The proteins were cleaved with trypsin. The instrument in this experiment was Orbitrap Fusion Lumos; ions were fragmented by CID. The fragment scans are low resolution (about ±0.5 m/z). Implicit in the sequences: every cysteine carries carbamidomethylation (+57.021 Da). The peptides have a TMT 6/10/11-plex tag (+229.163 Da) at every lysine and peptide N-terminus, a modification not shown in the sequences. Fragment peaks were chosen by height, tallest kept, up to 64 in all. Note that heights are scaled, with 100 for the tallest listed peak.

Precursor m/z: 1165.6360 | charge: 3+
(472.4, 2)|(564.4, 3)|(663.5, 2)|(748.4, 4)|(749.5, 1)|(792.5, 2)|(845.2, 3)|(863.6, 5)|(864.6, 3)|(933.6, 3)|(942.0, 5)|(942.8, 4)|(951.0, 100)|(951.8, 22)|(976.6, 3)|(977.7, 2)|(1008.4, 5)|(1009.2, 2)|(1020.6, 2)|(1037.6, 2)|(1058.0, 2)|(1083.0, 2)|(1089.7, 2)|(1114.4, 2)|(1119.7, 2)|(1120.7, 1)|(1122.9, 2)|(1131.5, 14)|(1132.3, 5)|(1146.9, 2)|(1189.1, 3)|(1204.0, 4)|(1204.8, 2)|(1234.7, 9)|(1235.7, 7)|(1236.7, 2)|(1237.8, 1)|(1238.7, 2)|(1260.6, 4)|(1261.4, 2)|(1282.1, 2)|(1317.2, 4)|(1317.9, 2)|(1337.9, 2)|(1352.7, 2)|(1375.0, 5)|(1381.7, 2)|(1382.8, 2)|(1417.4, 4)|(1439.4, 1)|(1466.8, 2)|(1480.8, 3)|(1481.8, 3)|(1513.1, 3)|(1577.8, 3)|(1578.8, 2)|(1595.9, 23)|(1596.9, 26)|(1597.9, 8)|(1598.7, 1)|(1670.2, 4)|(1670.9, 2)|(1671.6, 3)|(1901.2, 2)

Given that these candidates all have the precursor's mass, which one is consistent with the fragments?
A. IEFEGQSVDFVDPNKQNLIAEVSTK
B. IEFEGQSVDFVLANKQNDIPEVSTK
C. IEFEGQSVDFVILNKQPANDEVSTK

A, sequence IEFEGQSVDFVDPNKQNLIAEVSTK. Matching b and y ions: 29 for A, 20 for B and 21 for C.

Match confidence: 0.99
Fragment assignments: 951.0 y13 2+ | 1596.9 b12 13C | 1595.9 b12 | 1131.5 y16 2+ | 1234.7 b9 | 1235.7 b9 13C | 863.6 y6 | 1008.4 y14 2+ | 748.4 b4 | 1480.8 b11 | 1577.8 b12-H2O | 564.4 y3 | 976.6 y7 | 933.6 b6 | 1481.8 b11 13C | 845.2 y11 2+ | 864.6 y6 13C | 663.5 y4 | 1119.7 b8 | 1089.7 y8 | 792.5 y5 | 472.4 b2 | 1382.8 b10 13C | 1381.7 b10 | 1020.6 b7 | 749.5 b4 13C | 1120.7 b8 13C